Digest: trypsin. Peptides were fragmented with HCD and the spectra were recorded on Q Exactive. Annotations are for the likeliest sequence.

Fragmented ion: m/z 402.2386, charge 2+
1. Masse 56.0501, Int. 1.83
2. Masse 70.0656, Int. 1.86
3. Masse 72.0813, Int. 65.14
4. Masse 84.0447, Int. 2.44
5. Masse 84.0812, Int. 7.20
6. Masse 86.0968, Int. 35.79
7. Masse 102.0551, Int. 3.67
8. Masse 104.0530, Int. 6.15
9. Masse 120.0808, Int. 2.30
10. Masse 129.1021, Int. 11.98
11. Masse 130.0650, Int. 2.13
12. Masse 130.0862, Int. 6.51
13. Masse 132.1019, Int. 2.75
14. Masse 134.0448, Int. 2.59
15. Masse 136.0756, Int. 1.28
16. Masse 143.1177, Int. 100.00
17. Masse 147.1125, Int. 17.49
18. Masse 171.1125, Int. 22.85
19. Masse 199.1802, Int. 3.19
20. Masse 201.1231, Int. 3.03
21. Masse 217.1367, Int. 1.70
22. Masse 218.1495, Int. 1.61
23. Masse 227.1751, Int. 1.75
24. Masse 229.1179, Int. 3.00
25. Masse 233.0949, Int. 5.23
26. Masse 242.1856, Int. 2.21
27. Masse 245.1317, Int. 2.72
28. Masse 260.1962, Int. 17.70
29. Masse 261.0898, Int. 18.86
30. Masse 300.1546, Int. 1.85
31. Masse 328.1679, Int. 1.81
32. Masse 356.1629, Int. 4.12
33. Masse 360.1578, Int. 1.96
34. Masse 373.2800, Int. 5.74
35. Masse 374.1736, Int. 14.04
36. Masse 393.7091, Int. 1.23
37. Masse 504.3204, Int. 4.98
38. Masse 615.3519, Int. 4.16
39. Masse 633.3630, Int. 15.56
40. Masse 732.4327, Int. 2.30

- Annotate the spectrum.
  147.1125	y1
260.1962	y2
373.2800	y3
504.3204	y4
633.3630	y5
732.4327	y6
171.1125	b2
300.1546	b3
129.1021	y1-H2O
130.0862	y1-NH3
242.1856	y2-H2O
615.3519	y5-H2O
143.1177	a2
199.1802	internal-LL-CO
201.1231	internal-VE-CO
217.1367	internal-ML-CO
227.1751	internal-LL
229.1179	internal-VE
233.0949	internal-EM-CO
245.1317	internal-ML
261.0898	internal-EM
356.1629	internal-EML-H2O
360.1578	internal-VEM
374.1736	internal-EML
72.0813	immonium V
84.0447	immonium E-H2O
84.0812	immonium K-NH3
86.0968	immonium L/I
102.0551	immonium E
104.0530	immonium M

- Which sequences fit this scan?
  * AVEMLLK, 0.99

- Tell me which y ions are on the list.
  y1, y2, y3, y4, y5 and y6.